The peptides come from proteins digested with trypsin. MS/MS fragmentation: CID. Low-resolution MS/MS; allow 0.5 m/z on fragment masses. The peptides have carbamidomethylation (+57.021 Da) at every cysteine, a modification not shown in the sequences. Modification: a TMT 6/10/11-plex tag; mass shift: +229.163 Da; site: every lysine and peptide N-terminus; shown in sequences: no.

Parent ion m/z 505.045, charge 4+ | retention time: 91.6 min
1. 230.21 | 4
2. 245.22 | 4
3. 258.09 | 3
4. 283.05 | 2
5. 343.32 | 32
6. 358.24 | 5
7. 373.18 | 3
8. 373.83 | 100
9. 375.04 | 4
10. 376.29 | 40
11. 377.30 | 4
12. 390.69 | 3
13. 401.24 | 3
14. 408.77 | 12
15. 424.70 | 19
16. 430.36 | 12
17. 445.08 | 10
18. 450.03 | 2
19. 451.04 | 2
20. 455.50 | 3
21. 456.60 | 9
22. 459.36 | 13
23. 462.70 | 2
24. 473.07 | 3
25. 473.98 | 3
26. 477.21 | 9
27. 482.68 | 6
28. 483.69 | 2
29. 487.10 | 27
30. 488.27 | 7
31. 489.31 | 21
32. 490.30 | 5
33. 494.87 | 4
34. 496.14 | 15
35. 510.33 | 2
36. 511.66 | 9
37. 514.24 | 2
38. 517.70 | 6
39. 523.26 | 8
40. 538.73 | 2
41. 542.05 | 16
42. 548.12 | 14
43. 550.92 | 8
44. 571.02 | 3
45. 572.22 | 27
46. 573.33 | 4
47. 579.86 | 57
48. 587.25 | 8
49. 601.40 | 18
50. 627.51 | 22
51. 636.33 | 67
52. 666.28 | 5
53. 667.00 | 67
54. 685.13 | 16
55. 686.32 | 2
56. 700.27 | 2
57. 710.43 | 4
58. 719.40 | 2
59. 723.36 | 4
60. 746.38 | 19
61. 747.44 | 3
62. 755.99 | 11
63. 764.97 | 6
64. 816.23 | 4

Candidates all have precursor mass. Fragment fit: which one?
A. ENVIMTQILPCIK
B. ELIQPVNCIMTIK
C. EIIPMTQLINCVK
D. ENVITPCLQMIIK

A fits best. Matches (b and y ions) = 15 for A, 3 for B, 3 for C and 9 for D.

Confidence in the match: 99%
Labelled peaks:
343.32: b4++
358.24: y1-H2O+
373.83: y4++
376.29: y1+
377.30: y1+ 13C
430.36: y5++
459.36: b6++
487.10: y6++
489.31: y2+
490.30: y2+ 13C
523.26: b7++
550.92: y7++
572.22: b3+
573.33: b3+ 13C
579.86: b8++
601.40: y8++
627.51: b9-H2O++
636.33: b9++
667.00: y9++
685.13: b10++
723.36: y10++
746.38: y4+
747.44: y4+ 13C
755.99: b11-H2O++